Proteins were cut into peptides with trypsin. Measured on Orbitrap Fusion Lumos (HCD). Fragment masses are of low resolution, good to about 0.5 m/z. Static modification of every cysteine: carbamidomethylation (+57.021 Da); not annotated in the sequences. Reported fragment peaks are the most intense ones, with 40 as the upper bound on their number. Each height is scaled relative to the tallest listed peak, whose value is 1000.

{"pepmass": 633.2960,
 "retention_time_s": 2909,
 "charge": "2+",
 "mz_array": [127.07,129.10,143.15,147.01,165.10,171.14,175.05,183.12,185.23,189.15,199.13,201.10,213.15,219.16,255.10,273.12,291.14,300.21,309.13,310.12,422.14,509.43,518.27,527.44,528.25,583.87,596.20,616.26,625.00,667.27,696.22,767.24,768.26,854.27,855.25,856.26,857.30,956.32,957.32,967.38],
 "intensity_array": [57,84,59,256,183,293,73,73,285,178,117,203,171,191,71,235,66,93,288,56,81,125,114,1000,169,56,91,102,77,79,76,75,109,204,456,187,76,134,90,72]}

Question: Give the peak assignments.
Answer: y1-H2O = 129.10 | y1 = 147.01 | a2 = 185.23 | b2 = 213.15 | b3 = 310.12 | y9-H2O++ = 518.27 | y9++ = 527.44 | y10++ = 583.87 | y4 = 596.20 | y5 = 667.27 | y6 = 768.26 | y7 = 855.25 | y7 isotope = 856.26 | y8 = 956.32 | y8 isotope = 957.32

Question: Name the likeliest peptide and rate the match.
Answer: VLPTSTACCEK (99%)

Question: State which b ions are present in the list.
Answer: b2 and b3.

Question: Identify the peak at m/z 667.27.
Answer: m/z 667.27 is assigned as y5, that is, the last 5 residues (ACCEK), charge 1+.

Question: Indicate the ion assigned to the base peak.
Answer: Ion y9++ is the peak at m/z 527.44: the last 9 residues (PTSTACCEK), charge 2+.